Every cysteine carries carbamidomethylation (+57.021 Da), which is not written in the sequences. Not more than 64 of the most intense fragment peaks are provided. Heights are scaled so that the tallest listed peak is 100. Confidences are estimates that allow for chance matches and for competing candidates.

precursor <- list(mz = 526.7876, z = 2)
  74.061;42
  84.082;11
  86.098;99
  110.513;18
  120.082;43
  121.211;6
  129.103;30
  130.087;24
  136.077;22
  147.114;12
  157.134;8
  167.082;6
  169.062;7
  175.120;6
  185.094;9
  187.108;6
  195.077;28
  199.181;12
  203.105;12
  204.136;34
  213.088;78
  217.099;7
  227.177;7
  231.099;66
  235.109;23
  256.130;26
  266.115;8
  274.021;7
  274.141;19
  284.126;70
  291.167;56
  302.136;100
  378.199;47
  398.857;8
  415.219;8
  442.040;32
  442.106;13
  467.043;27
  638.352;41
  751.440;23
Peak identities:
ion	m/z
imm T	74.061
imm K-17	84.082
imm L/I	86.098
imm F	120.082
y1-18	129.103
y1-17	130.087
y1	147.114
y2-17	187.108
internal-LI-28	199.181
a2	203.105
y2	204.136
b2-18	213.088
internal-FS-18	217.099
internal-LI	227.177
b2	231.099
internal-FS	235.109
a3	274.141
b3-18	284.126
y3	291.167
b3	302.136
y4	378.199
b4	415.219
y6	638.352
y7	751.440
Putative peptide: [Formyl]-TTALIFSSGK 85%
PTMs: formylation on the N-terminus; Calculated mass: 1051.5550 Da; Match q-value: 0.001; Neutral mass: 1051.561 Da; Order not fixed by the main ion series: T1-T2, I5-F6

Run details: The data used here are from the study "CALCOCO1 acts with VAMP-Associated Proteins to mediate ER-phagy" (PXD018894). This sample is of Homo sapiens origin. The digesting enzyme was trypsin. Instrument and fragmentation method: Q Exactive, HCD.